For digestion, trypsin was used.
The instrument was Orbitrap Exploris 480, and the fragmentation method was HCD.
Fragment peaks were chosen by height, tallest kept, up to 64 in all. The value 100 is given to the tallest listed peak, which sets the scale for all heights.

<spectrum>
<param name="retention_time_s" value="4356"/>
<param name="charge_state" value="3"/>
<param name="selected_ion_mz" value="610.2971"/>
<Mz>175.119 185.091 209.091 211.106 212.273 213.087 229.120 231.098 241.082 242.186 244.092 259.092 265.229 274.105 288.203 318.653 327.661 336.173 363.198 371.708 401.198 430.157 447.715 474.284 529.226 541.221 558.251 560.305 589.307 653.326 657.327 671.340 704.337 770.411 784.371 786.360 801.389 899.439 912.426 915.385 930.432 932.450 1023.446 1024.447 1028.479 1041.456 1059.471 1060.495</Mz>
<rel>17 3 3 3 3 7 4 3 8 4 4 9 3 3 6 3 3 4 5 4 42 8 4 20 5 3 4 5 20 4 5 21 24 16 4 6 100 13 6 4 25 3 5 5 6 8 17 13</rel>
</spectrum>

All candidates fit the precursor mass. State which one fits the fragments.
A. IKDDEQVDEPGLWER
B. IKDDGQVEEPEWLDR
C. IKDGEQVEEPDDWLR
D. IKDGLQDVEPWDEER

It's C: IKDGEQVEEPDDWLR. Tally of matched b and y ions: 2 for A, 4 for B, 15 for C and 4 for D.

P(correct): 99%
Annotated peaks: y1+ 175.119; PD-CO internal 185.091; VE-H2O internal 211.106; PD internal 213.087; VE internal 229.120; EE-CO internal 231.098; EE-H2O internal 241.082; b2+ 242.186; EE internal 259.092; y2+ 288.203; b6-NH3++ 327.661; b6++ 336.173; y6++ 401.198; DGEQ internal 430.157; y3+ 474.284; y4+ 589.307; b6-H2O+ 653.326; b6+ 671.340; y5+ 704.337; b7+ 770.411; y6-NH3+ 784.371; y6+ 801.389; b8+ 899.439; y7-H2O+ 912.426; y7+ 930.432; b9+ 1028.479; y8-H2O+ 1041.456; y8+ 1059.471